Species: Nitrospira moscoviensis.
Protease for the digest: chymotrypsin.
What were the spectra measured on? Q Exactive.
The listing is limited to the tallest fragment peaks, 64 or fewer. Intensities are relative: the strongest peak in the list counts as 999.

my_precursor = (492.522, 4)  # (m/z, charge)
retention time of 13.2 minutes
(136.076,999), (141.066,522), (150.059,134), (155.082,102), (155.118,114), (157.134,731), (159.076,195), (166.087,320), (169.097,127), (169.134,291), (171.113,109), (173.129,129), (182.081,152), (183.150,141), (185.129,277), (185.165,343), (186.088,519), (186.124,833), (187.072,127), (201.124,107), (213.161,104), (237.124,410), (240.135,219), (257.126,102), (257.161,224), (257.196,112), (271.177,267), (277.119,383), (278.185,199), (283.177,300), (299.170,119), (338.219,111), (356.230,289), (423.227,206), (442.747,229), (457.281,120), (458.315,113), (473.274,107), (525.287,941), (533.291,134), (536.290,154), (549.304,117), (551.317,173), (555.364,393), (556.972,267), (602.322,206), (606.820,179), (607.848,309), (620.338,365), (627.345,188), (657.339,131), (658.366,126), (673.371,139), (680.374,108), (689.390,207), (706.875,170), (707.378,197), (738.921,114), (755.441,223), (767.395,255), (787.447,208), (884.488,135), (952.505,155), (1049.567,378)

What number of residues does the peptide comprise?
It has 19 residues.

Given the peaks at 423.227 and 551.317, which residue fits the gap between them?
Taking the difference yields 128.090, in agreement with lysine (K), residue mass 128.095.

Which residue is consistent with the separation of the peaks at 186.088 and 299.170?
Spacing 113.082 -> leucine or isoleucine (L/I), residue mass 113.084.

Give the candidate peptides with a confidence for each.
1. GGAIAGKVTYPGKSEKKEF: 99%

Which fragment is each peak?
136.076: imm(Y); 166.087: y1; 186.088: b3; 257.161: int AGK; 271.177: a4; 277.119: y2-H2O; 283.177: int PGK; 299.170: b4; 356.230: int AGKV; 423.227: y3; 473.274: int KSEK; 525.287: y9(2+); 533.291: y14(3+); 551.317: y4; 556.972: y15(3+); 606.820: y10(2+); 627.345: int PGKSEK; 657.339: y11(2+); 680.374: y5; 706.875: y12(2+); 707.378: y12(2+) isotope; 755.441: b9; 767.395: y6; 952.505: y8; 1049.567: y9

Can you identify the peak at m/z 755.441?
It is b9 at m/z 755.441: the first 9 residues (GGAIAGKVT), charge 1+.

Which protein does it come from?
Rhamnogalacturonan lyase domain-containing protein (NITMOv2_3655, A0A0K2GHF5), residues 27 to 45.